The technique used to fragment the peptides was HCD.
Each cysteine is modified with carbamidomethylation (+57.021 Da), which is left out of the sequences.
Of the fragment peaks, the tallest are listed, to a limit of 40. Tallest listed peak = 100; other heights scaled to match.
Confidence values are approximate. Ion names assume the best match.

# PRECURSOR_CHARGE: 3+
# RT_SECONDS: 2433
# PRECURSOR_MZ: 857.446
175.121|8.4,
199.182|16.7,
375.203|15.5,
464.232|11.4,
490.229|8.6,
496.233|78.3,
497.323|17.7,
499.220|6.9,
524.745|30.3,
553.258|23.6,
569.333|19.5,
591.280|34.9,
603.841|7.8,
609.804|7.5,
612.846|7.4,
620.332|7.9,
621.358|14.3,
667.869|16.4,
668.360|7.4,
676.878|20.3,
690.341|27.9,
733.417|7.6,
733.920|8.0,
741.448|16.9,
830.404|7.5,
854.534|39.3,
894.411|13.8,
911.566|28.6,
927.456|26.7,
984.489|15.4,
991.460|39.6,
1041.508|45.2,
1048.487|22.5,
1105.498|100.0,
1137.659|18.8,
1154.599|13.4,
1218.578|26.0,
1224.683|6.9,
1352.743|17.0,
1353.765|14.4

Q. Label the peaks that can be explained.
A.
* 175.121 = y1
* 375.203 = y3
* 490.229 = y4
* 591.280 = y5
* 690.341 = y6
* 894.411 = y8
* 991.460 = y9
* 496.233 = y9²⁺
* 1048.487 = y10
* 524.745 = y10²⁺
* 1105.498 = y11
* 553.258 = y11²⁺
* 1218.578 = y12
* 609.804 = y12²⁺
* 830.404 = y16²⁺
* 497.323 = b4
* 741.448 = b6
* 854.534 = b7
* 911.566 = b8
* 1137.659 = b10
* 569.333 = b10²⁺
* 1224.683 = b11
* 612.846 = b11²⁺
* 1352.743 = b12
* 676.878 = b12²⁺
* 733.417 = b13²⁺
* 464.232 = y9-CH4SO²⁺
* 984.489 = y10-CH4SO
* 1041.508 = y11-CH4SO
* 1154.599 = y12-CH4SO
* 603.841 = b11-H2O²⁺
* 667.869 = b12-H2O²⁺
* 668.360 = b12-NH3²⁺
* 199.182 = a2
* 733.920 = b13²⁺ isotope

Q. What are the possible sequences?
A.
1. IINRPFLGPESQLGGPGM(ox)VTDAER (0.99)

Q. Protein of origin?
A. General transcription factor II-I repeat domain-containing protein 2A (GTF2IRD2, Q86UP8), residues 178 to 201; it is shared, with other genes numbering 1.

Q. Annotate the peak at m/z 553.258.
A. For m/z 553.258, the assignment is y11²⁺: the last 11 residues (GGPGMVTDAER), charge 2+.

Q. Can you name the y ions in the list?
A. y1, y3, y4, y5, y6, y8, y9, y10, y11, y12 and y16.

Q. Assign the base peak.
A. The ion y11 accounts for m/z 1105.498: the last 11 residues (GGPGMVTDAER), charge 1+.